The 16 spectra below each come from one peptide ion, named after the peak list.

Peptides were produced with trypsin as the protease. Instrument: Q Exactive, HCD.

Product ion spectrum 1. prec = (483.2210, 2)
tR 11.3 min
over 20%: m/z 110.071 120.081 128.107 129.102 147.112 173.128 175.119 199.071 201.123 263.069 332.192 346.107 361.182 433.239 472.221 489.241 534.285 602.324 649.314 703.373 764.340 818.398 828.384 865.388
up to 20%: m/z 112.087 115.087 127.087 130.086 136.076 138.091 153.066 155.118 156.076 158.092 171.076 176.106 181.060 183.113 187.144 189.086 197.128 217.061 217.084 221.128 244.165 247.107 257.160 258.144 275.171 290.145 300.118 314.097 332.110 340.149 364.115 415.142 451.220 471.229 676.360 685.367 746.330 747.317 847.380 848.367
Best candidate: M(+15.99)DTLQADR, probability 0.99
Identified fragments: 112.087 immonium R-NH3, 158.092 y1-NH3, 175.119 y1, 199.071 b2-CH4SO, 263.069 b2, 290.145 y2, 300.118 b3-CH4SO, 346.107 b3-H2O, 361.182 y3, 364.115 b3, 451.220 precursor-CH4SO^2, 471.229 y4-H2O, 489.241 y4, 602.324 y5, 685.367 y6-H2O, 703.373 y6, 818.398 y7

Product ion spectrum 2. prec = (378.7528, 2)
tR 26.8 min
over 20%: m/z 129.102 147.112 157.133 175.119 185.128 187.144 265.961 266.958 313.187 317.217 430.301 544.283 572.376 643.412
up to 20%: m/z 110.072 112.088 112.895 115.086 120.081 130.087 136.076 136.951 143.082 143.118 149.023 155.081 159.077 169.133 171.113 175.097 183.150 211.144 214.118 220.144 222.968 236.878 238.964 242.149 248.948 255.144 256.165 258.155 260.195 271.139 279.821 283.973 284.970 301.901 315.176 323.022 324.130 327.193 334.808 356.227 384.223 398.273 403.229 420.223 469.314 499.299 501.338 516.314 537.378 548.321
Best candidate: IAAAIGLK, probability 0.99
Identified fragments: 129.102 y1-H2O, 130.087 y1-NH3, 147.112 y1, 157.133 a2, 185.128 b2, 214.118 int AAA, 242.149 int AIG, 256.165 b3, 260.195 y2, 313.187 int AAIG, 317.217 y3, 430.301 y4, 501.338 y5, 572.376 y6, 643.412 y7

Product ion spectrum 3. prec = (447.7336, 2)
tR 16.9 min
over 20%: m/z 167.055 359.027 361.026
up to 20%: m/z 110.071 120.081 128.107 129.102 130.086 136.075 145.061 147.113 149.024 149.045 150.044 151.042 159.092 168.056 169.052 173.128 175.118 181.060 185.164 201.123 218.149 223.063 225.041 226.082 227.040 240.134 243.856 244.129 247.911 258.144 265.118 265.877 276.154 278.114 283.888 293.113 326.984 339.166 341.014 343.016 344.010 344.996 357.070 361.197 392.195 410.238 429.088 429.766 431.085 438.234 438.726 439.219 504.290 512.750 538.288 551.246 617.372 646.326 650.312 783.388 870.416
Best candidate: QDLVYEK, probability 0.99
Identified fragments: 129.102 y1-H2O, 130.086 y1-NH3, 136.075 immonium Y, 147.113 y1, 226.082 b2-H2O, 258.144 y2-H2O, 276.154 y2, 339.166 b3-H2O, 438.234 b4-H2O, 438.726 precursor-H2O^2, 439.219 y3, 538.288 y4

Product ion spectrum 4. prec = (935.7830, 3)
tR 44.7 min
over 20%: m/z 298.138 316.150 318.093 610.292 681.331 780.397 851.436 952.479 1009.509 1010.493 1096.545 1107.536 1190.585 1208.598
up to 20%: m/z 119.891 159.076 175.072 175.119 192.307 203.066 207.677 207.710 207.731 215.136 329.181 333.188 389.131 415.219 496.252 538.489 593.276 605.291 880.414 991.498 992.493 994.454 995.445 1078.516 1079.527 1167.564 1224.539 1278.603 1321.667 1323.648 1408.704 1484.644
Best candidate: DSIVDVNHGGLTISDDASGTAVANYGTR, probability 0.99
Identified fragments: 159.076 int AS, 175.072 a2, 175.119 y1, 203.066 b2, 298.138 b3-H2O, 316.150 b3, 318.093 int SDD, 329.181 int GGLT, 333.188 y3, 389.131 int SDDA, 415.219 b4, 496.252 y4, 593.276 y5-NH3, 610.292 y5, 681.331 y6, 780.397 y7, 851.436 y8, 880.414 b8, 952.479 y9, 991.498 y10-H2O, 992.493 y10-NH3, 994.454 b10, 1009.509 y10, 1078.516 y11-H2O, 1079.527 y11-NH3, 1096.545 y11, 1107.536 b11, 1167.564 y12, 1190.585 b12-H2O, 1208.598 b12, 1321.667 b13, 1408.704 b14, 1484.644 y15

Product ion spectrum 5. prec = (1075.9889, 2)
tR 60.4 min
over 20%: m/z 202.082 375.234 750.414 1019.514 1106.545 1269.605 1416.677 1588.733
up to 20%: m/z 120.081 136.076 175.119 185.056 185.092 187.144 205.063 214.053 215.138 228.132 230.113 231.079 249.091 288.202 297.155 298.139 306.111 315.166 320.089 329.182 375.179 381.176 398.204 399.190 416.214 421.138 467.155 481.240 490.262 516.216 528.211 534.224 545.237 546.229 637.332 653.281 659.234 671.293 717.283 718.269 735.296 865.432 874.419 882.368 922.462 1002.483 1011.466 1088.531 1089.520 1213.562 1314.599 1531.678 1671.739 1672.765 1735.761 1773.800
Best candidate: SNLTM(+15.99)GDFYSPGDLFDSIR, probability 0.99
Identified fragments: 120.081 immonium F, 136.076 immonium Y, 175.119 y1, 185.056 b2-NH3, 185.092 int SP, 187.144 int LT-CO, 202.082 b2, 205.063 int M(+15.99)G, 215.138 int LT, 228.132 int NL, 231.079 int TM(+15.99)-H2O, 249.091 int TM(+15.99), 288.202 y2, 297.155 b3-H2O, 298.139 b3-NH3, 306.111 int TM(+15.99)G, 315.166 b3, 320.089 int M(+15.99)GD, 329.182 int NLT, 375.234 y3, 398.204 b4-H2O, 399.190 b4-NH3, 416.214 b4, 421.138 int TM(+15.99)GD, 490.262 y4, 545.237 b5-H2O, 637.332 y5, 717.283 b7-H2O, 718.269 b7-NH3, 735.296 b7, 750.414 y6, 882.368 b8, 922.462 y8, 1002.483 y9-NH3, 1019.514 y9, 1088.531 y10-H2O, 1089.520 y10-NH3, 1106.545 y10, 1269.605 y11, 1416.677 y12, 1588.733 y14, 1735.761 y15

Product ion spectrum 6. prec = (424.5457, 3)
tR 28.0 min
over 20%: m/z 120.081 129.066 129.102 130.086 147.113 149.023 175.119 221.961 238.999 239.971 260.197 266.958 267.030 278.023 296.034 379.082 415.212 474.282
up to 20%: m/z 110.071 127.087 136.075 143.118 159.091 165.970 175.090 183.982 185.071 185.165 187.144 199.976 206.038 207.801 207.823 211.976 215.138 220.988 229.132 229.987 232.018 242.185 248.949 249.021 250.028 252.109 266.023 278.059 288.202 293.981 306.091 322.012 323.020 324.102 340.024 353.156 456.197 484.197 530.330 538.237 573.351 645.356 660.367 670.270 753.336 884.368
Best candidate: GAMTNHWVDIK, probability 0.90
Identified fragments: 110.071 immonium H, 129.066 b2, 129.102 y1-H2O, 130.086 y1-NH3, 147.113 y1, 159.091 immonium W, 242.185 y2-H2O, 260.197 y2, 660.367 y5

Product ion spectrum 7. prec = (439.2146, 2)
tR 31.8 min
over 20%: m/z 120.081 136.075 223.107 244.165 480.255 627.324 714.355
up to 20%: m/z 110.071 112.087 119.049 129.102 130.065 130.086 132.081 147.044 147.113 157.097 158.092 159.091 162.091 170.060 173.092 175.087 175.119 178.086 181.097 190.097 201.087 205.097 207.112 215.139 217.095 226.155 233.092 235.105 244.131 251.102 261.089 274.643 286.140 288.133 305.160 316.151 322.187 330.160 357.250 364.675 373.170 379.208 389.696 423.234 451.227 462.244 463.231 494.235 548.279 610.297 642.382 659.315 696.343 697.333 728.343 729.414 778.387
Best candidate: YSFGTFR, probability 0.99
Identified fragments: 112.087 immonium R-NH3, 120.081 immonium F, 136.075 immonium Y, 158.092 y1-NH3, 175.119 y1, 205.097 int FG, 207.112 int SF-CO, 217.095 int SF-H2O, 223.107 a2, 233.092 b2-H2O, 235.105 int SF, 251.102 b2, 305.160 y2-NH3, 322.187 y2, 423.234 y3, 462.244 y4-H2O, 463.231 y4-NH3, 480.255 y4, 610.297 y5-NH3, 627.324 y5, 696.343 y6-H2O, 697.333 y6-NH3, 714.355 y6

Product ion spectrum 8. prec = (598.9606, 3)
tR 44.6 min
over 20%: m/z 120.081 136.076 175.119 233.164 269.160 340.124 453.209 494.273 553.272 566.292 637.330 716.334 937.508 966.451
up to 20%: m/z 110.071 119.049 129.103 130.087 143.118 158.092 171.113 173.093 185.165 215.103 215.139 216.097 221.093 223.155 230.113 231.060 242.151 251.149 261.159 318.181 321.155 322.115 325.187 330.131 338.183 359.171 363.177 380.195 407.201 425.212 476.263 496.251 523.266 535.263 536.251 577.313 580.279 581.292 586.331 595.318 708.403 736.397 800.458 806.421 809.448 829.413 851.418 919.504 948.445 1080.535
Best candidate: DSHLIAVDDLYGGTYR, probability 0.99
Identified fragments: 110.071 immonium H, 136.076 immonium Y, 143.118 int AV-CO, 158.092 y1-NH3, 171.113 int AV, 175.119 y1, 215.103 int VD, 216.097 int GGT, 221.093 int YG, 223.155 int HL-CO, 231.060 int DD, 251.149 int HL, 321.155 y2-NH3, 322.115 b3-H2O, 330.131 int VDD, 338.183 y2, 340.124 b3, 425.212 a4, 453.209 b4, 496.251 y4, 535.263 y5-H2O, 536.251 y5-NH3, 553.272 y5, 566.292 b5, 637.330 b6, 708.403 a7, 716.334 y6, 736.397 b7, 829.413 y7, 851.418 b8, 948.445 b9-H2O, 966.451 b9

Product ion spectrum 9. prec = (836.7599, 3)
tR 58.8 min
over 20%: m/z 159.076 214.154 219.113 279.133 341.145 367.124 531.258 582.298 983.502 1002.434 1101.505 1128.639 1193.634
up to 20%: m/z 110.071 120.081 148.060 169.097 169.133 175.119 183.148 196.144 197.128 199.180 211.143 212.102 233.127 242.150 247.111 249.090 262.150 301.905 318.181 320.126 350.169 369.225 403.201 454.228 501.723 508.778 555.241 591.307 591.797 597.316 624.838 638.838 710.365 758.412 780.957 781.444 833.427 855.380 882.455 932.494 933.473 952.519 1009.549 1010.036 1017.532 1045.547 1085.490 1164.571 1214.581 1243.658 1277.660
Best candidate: QLINTVHIDM(+15.99)LIVPLRDEEDE, probability 0.90
Identified fragments: 110.071 immonium H, 148.060 y1, 214.154 a2, 242.150 b2, 501.723 y8^2, 508.778 b9-H2O^2, 582.298 b10-H2O^2, 591.307 b10^2, 638.838 b11-H2O^2, 1002.434 y8, 1017.532 b9-NH3, 1101.505 y9, 1164.571 b10-NH3, 1214.581 y10, 1277.660 b11-NH3

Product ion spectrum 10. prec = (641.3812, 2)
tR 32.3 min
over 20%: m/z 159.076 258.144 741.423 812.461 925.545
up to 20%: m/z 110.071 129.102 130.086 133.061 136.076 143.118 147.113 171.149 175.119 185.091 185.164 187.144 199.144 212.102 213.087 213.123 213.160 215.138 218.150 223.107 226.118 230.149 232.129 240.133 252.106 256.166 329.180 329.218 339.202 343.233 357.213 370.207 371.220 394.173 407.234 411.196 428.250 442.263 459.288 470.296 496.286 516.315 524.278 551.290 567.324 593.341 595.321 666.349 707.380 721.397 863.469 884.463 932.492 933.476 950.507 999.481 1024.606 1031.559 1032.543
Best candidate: TGVVLAPQGGALAK, probability 0.99
Identified fragments: 129.102 y1-H2O, 130.086 y1-NH3, 147.113 y1, 159.076 b2, 171.149 int VV-CO, 185.164 int VL-CO, 199.144 int VV, 213.160 int VL, 218.150 y2, 226.118 int PQ, 230.149 a3, 240.133 b3-H2O, 256.166 int GVV, 258.144 b3, 329.218 a4, 339.202 b4-H2O, 357.213 b4, 371.220 y8^2, 411.196 int PQGGA, 442.263 y5-NH3, 459.288 y5, 470.296 b5, 516.315 y6, 524.278 int PQGGAL, 741.423 y8, 812.461 y9, 925.545 y10, 1024.606 y11

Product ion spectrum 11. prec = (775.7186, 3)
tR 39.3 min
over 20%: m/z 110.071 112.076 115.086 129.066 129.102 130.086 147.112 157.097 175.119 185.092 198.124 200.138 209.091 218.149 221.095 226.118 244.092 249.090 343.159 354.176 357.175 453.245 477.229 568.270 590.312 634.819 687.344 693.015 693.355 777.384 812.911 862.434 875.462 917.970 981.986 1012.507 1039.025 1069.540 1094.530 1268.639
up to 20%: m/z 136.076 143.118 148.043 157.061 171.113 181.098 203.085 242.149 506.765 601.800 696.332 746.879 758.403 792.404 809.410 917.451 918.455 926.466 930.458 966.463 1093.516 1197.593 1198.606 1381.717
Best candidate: M(+15.99)TPQQVDQIAQGHVWLGSDAK, probability 0.99
Identified fragments: 110.071 immonium H, 129.102 y1-H2O, 130.086 y1-NH3, 143.118 int LG-CO, 147.112 y1, 171.113 int LG, 185.092 b2-CH4SO, 198.124 int PQ-CO, 200.138 y2-H2O, 218.149 y2, 221.095 a2, 226.118 int PQ, 242.149 int QI, 244.092 int DQ, 249.090 b2, 343.159 int QVD, 354.176 int PQQ, 357.175 int DQI, 453.245 int PQQV, 477.229 y5, 506.765 y9^2, 568.270 int PQQVD, 590.312 y6, 634.819 y12^2, 693.015 y19^3, 693.355 y19^3 M+1, 696.332 int PQQVDQ, 746.879 y14-NH3^2, 812.911 y15^2, 862.434 y16^2, 875.462 y8, 917.451 y17-H2O^2, 917.970 y17-NH3^2, 926.466 y17^2, 981.986 y18-NH3^2, 1012.507 y9, 1039.025 y19^2, 1069.540 y10, 1197.593 y11, 1198.606 y11 M+1, 1268.639 y12, 1381.717 y13

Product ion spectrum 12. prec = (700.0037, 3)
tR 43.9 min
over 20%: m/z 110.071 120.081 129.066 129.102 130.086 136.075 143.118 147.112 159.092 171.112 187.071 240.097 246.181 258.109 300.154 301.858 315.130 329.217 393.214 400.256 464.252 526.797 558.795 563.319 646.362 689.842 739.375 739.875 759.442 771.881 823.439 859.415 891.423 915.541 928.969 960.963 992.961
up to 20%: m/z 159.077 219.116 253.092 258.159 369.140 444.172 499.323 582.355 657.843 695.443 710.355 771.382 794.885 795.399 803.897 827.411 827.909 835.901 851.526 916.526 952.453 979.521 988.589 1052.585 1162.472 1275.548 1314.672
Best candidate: IGEQEYFDHGVLM(+15.99)VAM(+15.99)VK, probability 0.99
Identified fragments: 110.071 immonium H, 120.081 immonium F, 129.102 y1-H2O, 130.086 y1-NH3, 136.075 immonium Y, 143.118 a2, 147.112 y1, 159.077 int GE-CO, 171.112 b2, 187.071 int GE, 240.097 int EQ-H2O, 246.181 y2, 253.092 int DH, 258.109 int EQ, 300.154 b3, 315.130 int GEQ, 329.217 y3-CH4SO, 393.214 y3, 400.256 y4-CH4SO, 444.172 int GEQE, 464.252 y4, 499.323 y5-CH4SO, 526.797 y10-CH4SO^2, 558.795 y10^2, 563.319 y5, 657.843 y12-CH4SO^2, 689.842 y12^2, 710.355 y6, 739.375 y13-CH4SO^2, 739.875 y13-CH4SO^2 M+1, 759.442 y7-CH4SO, 771.382 y13^2, 771.881 y13^2 M+1, 803.897 y14-CH4SO^2, 823.439 y7, 835.901 y14^2, 891.423 y15-NH3^2, 960.963 y17-CH4SO^2, 979.521 y9, 992.961 y17^2, 1052.585 y10-CH4SO, 1275.548 b11

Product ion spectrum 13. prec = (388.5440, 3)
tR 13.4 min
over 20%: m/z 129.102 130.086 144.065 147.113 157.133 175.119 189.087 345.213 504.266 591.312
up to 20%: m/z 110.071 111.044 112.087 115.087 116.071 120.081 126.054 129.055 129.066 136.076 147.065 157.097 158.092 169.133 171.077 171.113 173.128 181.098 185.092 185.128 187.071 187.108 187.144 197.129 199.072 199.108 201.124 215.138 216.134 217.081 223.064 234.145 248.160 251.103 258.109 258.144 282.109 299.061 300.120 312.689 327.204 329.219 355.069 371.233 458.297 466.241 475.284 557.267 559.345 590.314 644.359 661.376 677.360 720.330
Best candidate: GVSSRPEYIR, probability 0.90
Identified fragments: 112.087 immonium R-NH3, 129.102 a2, 136.076 immonium Y, 157.097 b2, 158.092 y1-NH3, 175.119 y1, 216.134 a3, 504.266 y8^2, 677.360 y5

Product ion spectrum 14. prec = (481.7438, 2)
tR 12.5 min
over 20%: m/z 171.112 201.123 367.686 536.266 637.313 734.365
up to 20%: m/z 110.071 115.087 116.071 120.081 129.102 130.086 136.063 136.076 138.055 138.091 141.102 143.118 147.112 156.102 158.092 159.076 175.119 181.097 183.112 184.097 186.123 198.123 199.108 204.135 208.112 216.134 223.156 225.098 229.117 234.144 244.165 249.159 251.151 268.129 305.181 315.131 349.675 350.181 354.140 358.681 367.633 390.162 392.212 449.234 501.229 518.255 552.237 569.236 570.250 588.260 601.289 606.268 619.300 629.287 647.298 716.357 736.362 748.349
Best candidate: DLPTSGSASK, probability 0.99
Identified fragments: 129.102 y1-H2O, 130.086 y1-NH3, 147.112 y1, 159.076 int SA, 171.112 int PT-CO, 181.097 int PT-H2O, 199.108 int PT, 201.123 a2, 216.134 y2-H2O, 229.117 b2, 234.144 y2, 305.181 y3, 358.681 y8-H2O^2, 367.686 y8^2, 392.212 y4, 449.234 y5, 501.229 int PTSGSA, 518.255 y6-H2O, 536.266 y6, 619.300 y7-H2O, 637.313 y7, 716.357 y8-H2O, 734.365 y8

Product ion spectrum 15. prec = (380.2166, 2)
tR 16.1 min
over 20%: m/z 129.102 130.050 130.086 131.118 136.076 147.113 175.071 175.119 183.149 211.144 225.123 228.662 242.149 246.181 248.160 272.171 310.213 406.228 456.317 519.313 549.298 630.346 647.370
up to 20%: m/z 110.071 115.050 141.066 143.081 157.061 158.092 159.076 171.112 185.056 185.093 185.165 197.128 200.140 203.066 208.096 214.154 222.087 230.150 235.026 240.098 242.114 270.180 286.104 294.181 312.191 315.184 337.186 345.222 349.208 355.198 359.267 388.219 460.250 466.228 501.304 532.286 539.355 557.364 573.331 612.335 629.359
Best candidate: DSTPLVK, probability 0.98
Identified fragments: 129.102 y1-H2O, 130.086 y1-NH3, 147.113 y1, 175.071 a2, 185.056 b2-H2O, 203.066 b2, 228.662 y4^2, 246.181 y2, 270.180 y5-H2O^2, 286.104 b3-H2O, 294.181 int TPL-H2O, 310.213 int PLV, 312.191 int TPL, 359.267 y3, 456.317 y4, 539.355 y5-H2O, 557.364 y5

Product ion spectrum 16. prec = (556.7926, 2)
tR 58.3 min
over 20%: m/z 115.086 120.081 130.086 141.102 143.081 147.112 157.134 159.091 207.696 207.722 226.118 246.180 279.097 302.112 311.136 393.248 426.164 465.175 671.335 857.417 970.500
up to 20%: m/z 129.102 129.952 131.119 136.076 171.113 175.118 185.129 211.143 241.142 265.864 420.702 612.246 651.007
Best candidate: AALWDYFVK, probability 0.99
Identified fragments: 115.086 a2, 120.081 immonium F, 129.102 y1-H2O, 130.086 y1-NH3, 136.076 immonium Y, 143.081 b2, 147.112 y1, 157.134 int AL-CO, 159.091 immonium W, 185.129 int AL, 246.180 y2, 279.097 int DY, 302.112 int WD, 311.136 int YF, 393.248 y3, 420.702 y6-NH3^2, 426.164 int DYF, 465.175 int WDY, 612.246 int WDYF, 671.335 y5, 857.417 y6, 970.500 y7